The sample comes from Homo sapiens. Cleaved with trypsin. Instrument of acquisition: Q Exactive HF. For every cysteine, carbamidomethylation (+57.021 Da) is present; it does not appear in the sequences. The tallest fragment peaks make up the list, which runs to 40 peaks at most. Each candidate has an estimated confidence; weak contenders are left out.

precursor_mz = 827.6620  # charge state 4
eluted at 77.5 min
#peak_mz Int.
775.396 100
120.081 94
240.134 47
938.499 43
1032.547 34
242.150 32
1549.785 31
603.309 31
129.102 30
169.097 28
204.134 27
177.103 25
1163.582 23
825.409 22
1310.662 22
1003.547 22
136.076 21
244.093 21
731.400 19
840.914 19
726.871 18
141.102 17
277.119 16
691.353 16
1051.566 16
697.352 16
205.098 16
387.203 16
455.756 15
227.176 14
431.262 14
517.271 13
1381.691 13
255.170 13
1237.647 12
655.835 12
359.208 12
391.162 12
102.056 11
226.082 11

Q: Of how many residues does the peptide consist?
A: The peptide has 29 residues.

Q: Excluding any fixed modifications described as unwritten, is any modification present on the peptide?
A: No reportable modification.

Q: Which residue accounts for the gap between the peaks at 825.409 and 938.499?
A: The spacing of 113.090 matches leucine or isoleucine (L/I), whose residue mass is 113.084.

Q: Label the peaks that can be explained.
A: 204.134 -> y2 +GK, 431.262 -> y4 +NL, 603.309 -> y6 +GD, 731.400 -> y7 +K, 1032.547 -> y10 +GML, 1163.582 -> y11 +M, 1310.662 -> y12 +F, 655.835 -> y12++, 1381.691 -> y13 +A, 691.353 -> y13++, 726.871 -> y14++ +A, 1549.785 -> y15 +P, 775.396 -> y15++, 517.271 -> y15+++, 840.914 -> y16++ +M, 242.150 -> b2 +IQ, 825.409 -> b6, 938.499 -> b7 +I, 1051.566 -> b8 +I, 1237.647 -> b10 +EG, 129.102 -> y1-H2O, 387.203 -> b3-H2O, 141.102 -> PA-CO internal, 169.097 -> PA internal, 177.103 -> GF-CO internal, 205.098 -> GF internal, 226.082 -> EN-H2O internal, 227.176 -> II internal, 240.134 -> PAA internal, 244.093 -> EN internal, 277.119 -> FE internal, 391.162 -> FEN internal, 102.056 -> E immonium, 120.081 -> F immonium, 136.076 -> Y immonium

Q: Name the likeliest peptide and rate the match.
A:
1. IQYKEYIIEGFENMPAAFMGMLKGDNLGK: 99%

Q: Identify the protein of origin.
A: Prostaglandin reductase 1 (PTGR1, Q14914), residues 296 to 324.

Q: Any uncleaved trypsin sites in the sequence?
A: n = 2; after K4 and K23.